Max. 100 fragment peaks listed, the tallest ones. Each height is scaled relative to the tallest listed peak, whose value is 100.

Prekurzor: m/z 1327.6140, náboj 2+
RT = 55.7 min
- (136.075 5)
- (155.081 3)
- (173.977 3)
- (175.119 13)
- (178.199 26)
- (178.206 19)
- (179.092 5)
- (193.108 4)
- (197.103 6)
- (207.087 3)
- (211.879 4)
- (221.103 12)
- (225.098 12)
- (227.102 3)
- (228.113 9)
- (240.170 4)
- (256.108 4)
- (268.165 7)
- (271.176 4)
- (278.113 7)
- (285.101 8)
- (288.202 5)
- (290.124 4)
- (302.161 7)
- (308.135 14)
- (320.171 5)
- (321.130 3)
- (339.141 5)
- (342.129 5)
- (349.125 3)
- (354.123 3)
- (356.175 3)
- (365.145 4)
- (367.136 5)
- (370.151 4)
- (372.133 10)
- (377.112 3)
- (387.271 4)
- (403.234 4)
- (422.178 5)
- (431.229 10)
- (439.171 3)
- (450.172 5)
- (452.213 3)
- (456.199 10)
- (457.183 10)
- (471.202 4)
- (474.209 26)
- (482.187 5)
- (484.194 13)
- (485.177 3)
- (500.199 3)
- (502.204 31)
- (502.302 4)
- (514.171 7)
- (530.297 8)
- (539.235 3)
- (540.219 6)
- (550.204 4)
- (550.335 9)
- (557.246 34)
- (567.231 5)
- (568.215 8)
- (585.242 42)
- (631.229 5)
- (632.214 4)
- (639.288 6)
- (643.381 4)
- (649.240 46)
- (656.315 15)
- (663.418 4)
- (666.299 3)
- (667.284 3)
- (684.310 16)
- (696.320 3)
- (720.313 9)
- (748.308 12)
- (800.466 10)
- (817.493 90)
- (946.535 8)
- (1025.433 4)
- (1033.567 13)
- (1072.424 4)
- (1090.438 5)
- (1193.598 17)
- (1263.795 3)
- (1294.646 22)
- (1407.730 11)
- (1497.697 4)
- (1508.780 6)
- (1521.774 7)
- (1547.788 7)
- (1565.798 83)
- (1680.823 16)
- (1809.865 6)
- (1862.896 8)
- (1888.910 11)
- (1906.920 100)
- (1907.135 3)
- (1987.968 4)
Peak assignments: 175.119 = y1, 288.202 = y2, 387.271 = y3, 550.335 = y4, 663.418 = y5, 817.493 = y7, 946.535 = y8, 1033.567 = y9, 1193.598 = y10, 1294.646 = y11, 1407.730 = y12, 1508.780 = y13, 1565.798 = y14, 1680.823 = y15, 1809.865 = y16, 1906.920 = y17, 278.113 = b2, 365.145 = b3, 502.204 = b4, 649.240 = b5, 748.308 = b6, 271.176 = y2-NH3, 800.466 = y7-NH3, 1547.788 = y14-H2O, 1888.910 = y17-H2O, 1987.968 = y18-H2O, 484.194 = b4-H2O, 485.177 = b4-NH3, 585.242 = b5-CH4SO, 631.229 = b5-H2O, 632.214 = b5-NH3, 684.310 = b6-CH4SO, 1025.433 = b9-CH4SO, 474.209 = a4, 720.313 = a6, 155.081 = int PG, 197.103 = int SH-CO, 207.087 = int SH-H2O, 225.098 = int SH, 227.102 = int PE, 268.165 = int PGI, 285.101 = int HM[+15.9949], 321.130 = int NSH-H2O, 339.141 = int NSH, 342.129 = int PED, 354.123 = int SHM[+15.9949]-H2O, 372.133 = int SHM[+15.9949], 377.112 = int C[+57.0215]SE, 431.229 = int PGIY, 471.202 = int SHM[+15.9949]V, 500.199 = int PEDGT, 530.297 = int PGIYV, 643.381 = int PGIYVL, 136.075 = immonium Y
Best candidate: YNSHM[+15.9949]VPEDGTLTC[+57.0215]SEPGIYVLR
P(correct): 0.99
Mods: oxidation on M5 and carbamidomethylation on C14 | Calculated monoisotopic mass: 2653.2152 Da | Matched intensity: 71% | Bond coverage: 20 of 22 | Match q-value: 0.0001 | Source protein: SEC14-like protein 2 (Sec14l2, Q99J08) | Location: 342-364 | Protein's organism: Mus musculus

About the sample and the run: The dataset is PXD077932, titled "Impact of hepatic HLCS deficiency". Species of origin: Mus musculus. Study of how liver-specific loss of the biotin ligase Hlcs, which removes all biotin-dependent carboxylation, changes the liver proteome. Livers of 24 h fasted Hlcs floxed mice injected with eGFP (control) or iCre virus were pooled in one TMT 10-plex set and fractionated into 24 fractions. Conditions of this sample: run type: fraction series; material: liver; genotype: Hlcs floxed; time: 24 h fasted; tmt mix: eGFP-injected control and iCre-injected Hlcs liver knockout; fraction: 9. The peptides result from digestion with trypsin. MS instrument: Orbitrap Fusion Lumos | fragmentation: HCD.